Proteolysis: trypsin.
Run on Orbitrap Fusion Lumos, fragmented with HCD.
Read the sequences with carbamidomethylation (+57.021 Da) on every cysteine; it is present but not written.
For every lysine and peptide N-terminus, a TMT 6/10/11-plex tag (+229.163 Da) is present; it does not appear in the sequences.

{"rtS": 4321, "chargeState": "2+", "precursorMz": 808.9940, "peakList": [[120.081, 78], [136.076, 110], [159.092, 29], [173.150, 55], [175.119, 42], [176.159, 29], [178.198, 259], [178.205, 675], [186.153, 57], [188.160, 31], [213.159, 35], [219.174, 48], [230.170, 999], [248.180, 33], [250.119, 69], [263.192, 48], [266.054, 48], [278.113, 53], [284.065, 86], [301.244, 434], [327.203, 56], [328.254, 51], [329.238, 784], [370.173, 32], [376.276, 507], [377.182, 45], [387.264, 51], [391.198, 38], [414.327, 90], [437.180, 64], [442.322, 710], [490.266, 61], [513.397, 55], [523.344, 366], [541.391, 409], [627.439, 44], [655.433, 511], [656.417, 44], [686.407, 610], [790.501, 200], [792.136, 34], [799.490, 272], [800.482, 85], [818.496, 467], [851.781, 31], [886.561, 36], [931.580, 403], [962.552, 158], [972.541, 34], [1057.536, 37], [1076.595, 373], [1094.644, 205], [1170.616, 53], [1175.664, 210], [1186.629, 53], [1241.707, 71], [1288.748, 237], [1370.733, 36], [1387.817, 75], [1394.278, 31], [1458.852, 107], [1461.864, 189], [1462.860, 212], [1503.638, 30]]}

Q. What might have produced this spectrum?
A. VLVNYIYFK
Match confidence: near certain, 99%

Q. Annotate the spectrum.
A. imm(F) (120.081), imm(Y) (136.076), LV internal (213.159), cleaved tag (230.170), NY-CO internal (250.119), NY internal (278.113), a1+ (301.244), LVN internal (327.203), b1+ (329.238), y1+ (376.276), VNY internal (377.182), NYI internal (391.198), a2+ (414.327), b2+ (442.322), LVNY internal (490.266), a3+ (513.397), y2+ (523.344), b3+ (541.391), a4+ (627.439), b4+ (655.433), y3+ (686.407), a5+ (790.501), y4+ (799.490), precursor-NH3++ (800.482), b5+ (818.496), b6+ (931.580), y5+ (962.552), y6+ (1076.595), b7+ (1094.644), y7+ (1175.664), b8+ (1241.707), y8+ (1288.748)

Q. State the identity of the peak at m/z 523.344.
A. mz=523.344; ion=y2+; description=the last 2 residues (FK), charge 1+

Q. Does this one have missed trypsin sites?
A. There are none.

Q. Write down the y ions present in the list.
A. y1, y2, y3, y4, y5, y6, y7 and y8.